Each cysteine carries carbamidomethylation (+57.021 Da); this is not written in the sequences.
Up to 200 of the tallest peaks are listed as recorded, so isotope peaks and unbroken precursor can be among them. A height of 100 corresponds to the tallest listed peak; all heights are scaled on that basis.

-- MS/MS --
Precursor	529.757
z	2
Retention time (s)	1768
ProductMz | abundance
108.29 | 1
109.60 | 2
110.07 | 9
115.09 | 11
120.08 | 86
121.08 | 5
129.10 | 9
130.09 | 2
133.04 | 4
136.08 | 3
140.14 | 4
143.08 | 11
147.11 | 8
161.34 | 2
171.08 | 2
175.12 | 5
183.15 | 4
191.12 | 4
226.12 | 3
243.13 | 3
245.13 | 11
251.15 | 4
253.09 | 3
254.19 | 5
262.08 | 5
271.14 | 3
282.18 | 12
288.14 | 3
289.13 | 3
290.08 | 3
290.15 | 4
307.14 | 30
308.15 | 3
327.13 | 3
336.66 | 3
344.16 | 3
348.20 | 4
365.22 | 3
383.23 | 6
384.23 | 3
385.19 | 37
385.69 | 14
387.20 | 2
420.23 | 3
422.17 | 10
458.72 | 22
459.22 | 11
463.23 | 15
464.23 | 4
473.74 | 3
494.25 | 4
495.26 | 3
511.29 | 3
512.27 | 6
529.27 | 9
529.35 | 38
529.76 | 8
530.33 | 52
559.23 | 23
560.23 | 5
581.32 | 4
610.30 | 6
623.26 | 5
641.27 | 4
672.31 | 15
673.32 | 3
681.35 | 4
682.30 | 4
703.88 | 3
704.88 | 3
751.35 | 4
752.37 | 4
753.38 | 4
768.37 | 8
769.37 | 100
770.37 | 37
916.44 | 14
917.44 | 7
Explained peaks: 147.11 y1 +K; 307.14 y2 +C; 422.17 y3 +D; 559.23 y4 +H; 672.31 y5 +L; 336.66 y5++; 769.37 y6 +P; 385.19 y6++; 916.44 y7 +F; 458.72 y7++; 143.08 b2 +AA; 290.15 b3 +F; 387.20 b4 +P; 752.37 b7 +LHD; 129.10 y1-H2O; 130.09 y1-NH3; 289.13 y2-H2O; 751.35 y6-H2O; 115.09 a2; 529.76 parent++; 245.13 int(FP); 251.15 int(LH); 253.09 int(HD); 348.20 int(PLH); 463.23 int(PLHD); 623.26 int(PLHDC); 110.07 Imm-H; 120.08 Imm-F; 133.04 Imm-C(cam); 121.08 Imm-F isotope; 308.15 y2 isotope; 385.69 y6++ isotope; 459.22 y7++ isotope; 464.23 int(PLHD) isotope; 560.23 y4 isotope; 673.32 y5 isotope; 770.37 y6 isotope; 917.44 y7 isotope
Best hit: AAFPLHDCK
Chance of being right: 99%
PTMs: only the fixed ones
Monoisotopic mass: 1057.5015 Da
Intensity explained: 69%
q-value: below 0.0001
Protein match: Anoctamin-6 (ANO6, Q4KMQ2)
Location: 243-251
Organism: Homo sapiens

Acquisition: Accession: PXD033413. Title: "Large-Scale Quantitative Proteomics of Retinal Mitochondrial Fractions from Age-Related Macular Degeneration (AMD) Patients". Species sampled: Homo sapiens. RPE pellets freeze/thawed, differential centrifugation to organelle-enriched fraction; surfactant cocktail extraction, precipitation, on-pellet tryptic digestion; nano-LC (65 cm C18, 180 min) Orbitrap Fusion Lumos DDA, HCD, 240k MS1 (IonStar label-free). Conditions of this sample: material: retinal pigment epithelium, organelle-enriched fraction; clinical group: early AMD (Minnesota Grading System stage 2). The protease here was trypsin. These spectra were measured on Orbitrap Fusion Lumos.